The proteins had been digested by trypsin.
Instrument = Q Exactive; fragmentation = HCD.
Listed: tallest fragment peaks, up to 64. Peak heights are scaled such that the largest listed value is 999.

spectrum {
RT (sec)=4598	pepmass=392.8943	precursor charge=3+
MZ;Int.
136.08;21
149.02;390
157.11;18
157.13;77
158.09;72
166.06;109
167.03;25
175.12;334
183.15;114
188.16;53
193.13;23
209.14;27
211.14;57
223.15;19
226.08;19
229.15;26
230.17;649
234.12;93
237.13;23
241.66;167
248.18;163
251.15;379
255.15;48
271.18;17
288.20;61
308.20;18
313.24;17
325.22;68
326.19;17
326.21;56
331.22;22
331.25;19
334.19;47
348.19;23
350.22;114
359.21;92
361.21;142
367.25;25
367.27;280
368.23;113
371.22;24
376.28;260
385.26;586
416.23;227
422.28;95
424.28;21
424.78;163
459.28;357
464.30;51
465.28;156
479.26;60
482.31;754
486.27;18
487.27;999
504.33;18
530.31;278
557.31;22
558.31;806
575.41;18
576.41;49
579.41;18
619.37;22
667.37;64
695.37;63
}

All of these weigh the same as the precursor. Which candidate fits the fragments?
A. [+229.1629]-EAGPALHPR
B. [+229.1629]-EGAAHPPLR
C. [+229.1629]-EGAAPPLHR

B fits best.

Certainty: very high
Fragment annotation: y1-H2O at 157.11 | y1-NH3 at 158.09 | y1 at 175.12 | internal PL-CO at 183.15 | y3^2+ at 193.13 | internal PL at 211.14 | whole tag at 230.17 | y4^2+ at 241.66 | y2-NH3 at 271.18 | y2 at 288.20 | internal PPL at 308.20 | a1 at 331.22 | b5^2+ at 348.19 | b1 at 359.21 | y3-H2O at 367.25 | y3-NH3 at 368.23 | y3 at 385.26 | b2 at 416.23 | a3 at 459.28 | y4-H2O at 464.30 | y4-NH3 at 465.28 | y4 at 482.31 | b3 at 487.27 | a4 at 530.31 | b4 at 558.31 | y5 at 619.37 | a5 at 667.37 | b5 at 695.37